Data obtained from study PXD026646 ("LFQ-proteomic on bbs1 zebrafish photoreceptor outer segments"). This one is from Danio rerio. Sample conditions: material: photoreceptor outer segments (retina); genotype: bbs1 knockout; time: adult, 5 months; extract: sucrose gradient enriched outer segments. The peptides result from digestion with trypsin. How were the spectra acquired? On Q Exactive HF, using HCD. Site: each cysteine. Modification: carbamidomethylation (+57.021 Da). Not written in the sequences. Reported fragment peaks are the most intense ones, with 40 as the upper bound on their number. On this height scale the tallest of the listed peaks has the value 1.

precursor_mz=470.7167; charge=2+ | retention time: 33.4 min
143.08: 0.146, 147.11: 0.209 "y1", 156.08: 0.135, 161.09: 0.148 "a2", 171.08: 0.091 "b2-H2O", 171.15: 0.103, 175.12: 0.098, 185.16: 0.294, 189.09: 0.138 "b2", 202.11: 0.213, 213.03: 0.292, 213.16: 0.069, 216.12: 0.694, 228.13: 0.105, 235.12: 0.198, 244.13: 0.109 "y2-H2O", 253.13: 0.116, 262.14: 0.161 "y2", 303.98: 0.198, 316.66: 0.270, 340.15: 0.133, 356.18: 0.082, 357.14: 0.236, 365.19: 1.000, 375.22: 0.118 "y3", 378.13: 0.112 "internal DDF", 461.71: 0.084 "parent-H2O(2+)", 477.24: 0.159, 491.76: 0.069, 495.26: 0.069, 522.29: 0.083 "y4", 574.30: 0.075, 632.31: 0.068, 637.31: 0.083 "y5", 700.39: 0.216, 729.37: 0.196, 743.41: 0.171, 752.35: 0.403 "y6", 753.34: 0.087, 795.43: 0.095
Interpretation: STDDFIDK
Confidence: 0.99
Lower-ranked matches: -
Modified residues: none | Chemical formula: C40H61N9O17 | Calculated mass: 939.4185 Da | Share of listed intensity explained: 24% | Bonds covered: 6 of 7 | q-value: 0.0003 | Source protein: Nck-associated protein 1 (nckap1, B0S6R1) | Location: 396-403